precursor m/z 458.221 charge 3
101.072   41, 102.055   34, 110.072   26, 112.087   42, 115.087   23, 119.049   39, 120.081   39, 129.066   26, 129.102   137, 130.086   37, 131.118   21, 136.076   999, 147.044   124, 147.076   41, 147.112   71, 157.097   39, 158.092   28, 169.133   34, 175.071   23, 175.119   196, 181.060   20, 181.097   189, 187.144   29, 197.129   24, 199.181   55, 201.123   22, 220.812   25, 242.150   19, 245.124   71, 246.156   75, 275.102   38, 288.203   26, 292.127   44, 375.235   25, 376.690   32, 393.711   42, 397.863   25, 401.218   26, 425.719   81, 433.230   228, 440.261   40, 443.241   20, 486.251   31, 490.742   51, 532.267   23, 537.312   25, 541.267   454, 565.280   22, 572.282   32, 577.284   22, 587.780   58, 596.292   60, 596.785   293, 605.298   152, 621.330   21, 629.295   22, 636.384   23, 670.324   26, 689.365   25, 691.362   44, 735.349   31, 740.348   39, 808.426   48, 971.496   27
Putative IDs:
  YQTDLYERER [99%]
Intensity explained: 59%; Bond coverage: 6 of 9; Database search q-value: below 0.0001; Protein match: Peptidyl-prolyl cis-trans isomerase-like 4 (PPIL4, Q8WUA2); Residues: 461-470; Taxon: Homo sapiens; Observed mass: 1371.641 Da; Stretches of unproven order: Y6-E9
Peak identities:
175.119	y1
376.690	y5²⁺
433.230	y6²⁺
490.742	y7²⁺
541.267	y8²⁺
605.298	y9²⁺
292.127	b2
158.092	y1-NH3
443.241	y3-NH3
572.282	y4-NH3
735.349	y5-NH3
532.267	y8-H2O²⁺
596.292	y9-H2O²⁺
596.785	y9-NH3²⁺
275.102	b2-NH3
101.072	immonium Q
102.055	immonium E
112.087	immonium R-NH3
136.076	immonium Y
Probably mixed in: VGSGTYGDVYKAR (3+, m/z 458.23): b2 157.097, y2 246.156, y4 537.312, y5 636.384, y7 808.426, y8 971.496

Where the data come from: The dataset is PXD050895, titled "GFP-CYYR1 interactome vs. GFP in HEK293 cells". Sample: Homo sapiens. Sample conditions: strain: HEK293; material: cell lysate; extract: GFP-Trap affinity pull-down. Digested with trypsin. MS/MS on Q Exactive HF-X, fragmentation by HCD.